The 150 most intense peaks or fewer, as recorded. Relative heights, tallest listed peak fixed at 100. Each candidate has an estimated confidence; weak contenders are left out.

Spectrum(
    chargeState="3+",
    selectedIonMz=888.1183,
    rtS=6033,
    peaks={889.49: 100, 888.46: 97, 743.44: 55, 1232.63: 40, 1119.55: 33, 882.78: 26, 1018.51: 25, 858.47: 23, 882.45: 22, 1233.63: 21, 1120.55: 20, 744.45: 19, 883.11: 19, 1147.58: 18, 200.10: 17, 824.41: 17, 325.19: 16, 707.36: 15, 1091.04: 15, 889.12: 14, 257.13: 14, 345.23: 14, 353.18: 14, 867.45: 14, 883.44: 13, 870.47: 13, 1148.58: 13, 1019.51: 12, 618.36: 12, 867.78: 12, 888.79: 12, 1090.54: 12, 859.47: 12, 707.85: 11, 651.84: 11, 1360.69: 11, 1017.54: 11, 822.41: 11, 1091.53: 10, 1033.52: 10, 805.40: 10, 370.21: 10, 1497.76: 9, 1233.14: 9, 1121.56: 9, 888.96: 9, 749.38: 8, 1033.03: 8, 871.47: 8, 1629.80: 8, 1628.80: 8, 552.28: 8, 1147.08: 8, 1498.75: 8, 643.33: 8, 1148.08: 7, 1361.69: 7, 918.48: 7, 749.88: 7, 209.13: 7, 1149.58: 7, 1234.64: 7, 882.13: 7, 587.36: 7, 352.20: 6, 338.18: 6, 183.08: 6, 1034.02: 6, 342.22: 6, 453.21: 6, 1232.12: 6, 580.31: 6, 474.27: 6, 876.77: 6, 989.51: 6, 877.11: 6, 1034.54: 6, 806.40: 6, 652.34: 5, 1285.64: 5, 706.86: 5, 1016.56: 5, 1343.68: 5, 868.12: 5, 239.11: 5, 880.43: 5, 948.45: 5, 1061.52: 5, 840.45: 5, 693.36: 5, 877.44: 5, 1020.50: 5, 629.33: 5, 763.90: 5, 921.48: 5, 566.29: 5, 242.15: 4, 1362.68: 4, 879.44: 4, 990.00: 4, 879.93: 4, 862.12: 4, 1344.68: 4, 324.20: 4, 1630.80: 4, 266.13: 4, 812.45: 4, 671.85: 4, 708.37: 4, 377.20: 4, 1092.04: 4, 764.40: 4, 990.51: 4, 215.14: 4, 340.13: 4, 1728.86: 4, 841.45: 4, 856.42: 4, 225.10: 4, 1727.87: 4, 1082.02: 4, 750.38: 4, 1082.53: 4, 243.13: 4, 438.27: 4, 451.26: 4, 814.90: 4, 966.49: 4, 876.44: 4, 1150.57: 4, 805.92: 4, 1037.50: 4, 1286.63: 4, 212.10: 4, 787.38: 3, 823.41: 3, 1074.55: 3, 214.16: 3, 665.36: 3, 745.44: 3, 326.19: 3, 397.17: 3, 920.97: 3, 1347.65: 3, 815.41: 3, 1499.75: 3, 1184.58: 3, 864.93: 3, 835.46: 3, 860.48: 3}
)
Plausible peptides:
#1 QAGLIDSHLVMHQLTC(+57.02)N(+0.98)GVLEGIR | confident
Mods: carbamidomethylation on C16 and deamidation on N17 | Chemical formula: C113H188N34O36S2 | Calculated mass: 2661.3367 Da | Bond coverage: 19 of 23 | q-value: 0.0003 | Neutral mass: 2661.333 Da
Interpreted peaks:
  183.08 b2-NH3
  200.10 b2
  214.16 int QL-CO
  215.14 int LT
  225.10 int SH
  239.11 b3-H2O
  242.15 int QL
  243.13 int LE
  257.13 b3
  266.13 int HQ
  340.13 int DSH
  342.22 a4
  345.23 y3
  352.20 b4-H2O
  353.18 b4-NH3
  370.21 b4
  397.17 int MHQ
  453.21 int IDSH
  474.27 y4
  580.31 b6-H2O
  587.36 y5
  643.33 b12-NH3^2
  651.84 b12^2
  652.34 b12^2+i
  671.85 y12-H2O^2
  706.86 b13-H2O^2
  707.36 b13-NH3^2
  707.85 b13-NH3^2+i
  743.44 y7
  744.45 y7+i
  745.44 y7+2i
  749.38 y13^2
  749.88 y13^2+i
  750.38 y13^2+2i
  763.90 b14-NH3^2
  764.40 b14-NH3^2+i
  805.40 b8-NH3
  806.40 b8-NH3+i
  814.90 y14^2
  815.41 y14^2+i
  822.41 b8
  823.41 b8+i
  840.45 y8-H2O
  841.45 y8-H2O+i
  858.47 y8
  859.47 y8+i
  860.48 y8+2i
  882.13 precursor-H2O^3
  882.45 precursor-NH3^3
  882.78 precursor-NH3^3+i
  883.11 precursor-NH3^3+2i
  883.44 precursor-NH3^3+3i
  918.48 b9-NH3
  920.97 y16^2
  921.48 y16^2+i
  989.51 y17^2
  1016.56 b10-H2O
  1017.54 b10-NH3
  1018.51 y9
  1019.51 y9+i
  1033.03 y18^2
  1033.52 y18^2+i
  1034.02 y18^2+2i
  1082.02 y19-NH3^2
  1090.54 y19^2
  1091.04 y19^2+i
  1091.53 y19^2+2i
  1119.55 y10
  1120.55 y10+i
  1121.56 y10+2i
  1147.08 y20^2
  1147.58 b11-H2O
  1232.12 y22^2
  1232.63 y11
  1233.63 y11+i
  1234.64 y11+2i
  1285.64 b12-NH3
  1343.68 y12-NH3
  1344.68 y12-NH3+i
  1360.69 y12
  1361.69 y12+i
  1497.76 y13
  1498.75 y13+i
  1499.75 y13+2i
  1628.80 y14
  1629.80 y14+i
  1630.80 y14+2i
  1727.87 y15
  1728.86 y15+i

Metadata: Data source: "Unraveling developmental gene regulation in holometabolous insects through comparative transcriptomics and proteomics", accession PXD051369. Sample origin: Bombyx mori. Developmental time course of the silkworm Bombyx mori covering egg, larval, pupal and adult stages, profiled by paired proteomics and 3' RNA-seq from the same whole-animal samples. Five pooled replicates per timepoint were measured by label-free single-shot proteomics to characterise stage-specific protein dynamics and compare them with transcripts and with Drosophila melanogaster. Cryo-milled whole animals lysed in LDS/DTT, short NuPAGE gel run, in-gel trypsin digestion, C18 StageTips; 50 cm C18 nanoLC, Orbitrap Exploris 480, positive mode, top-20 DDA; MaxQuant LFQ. Sample conditions: material: whole animal; time: pupa, day 3 post-pupation; stage: pupa. enzyme=trypsin. Spectra were acquired by HCD fragmentation; the instrument was Orbitrap Exploris 480.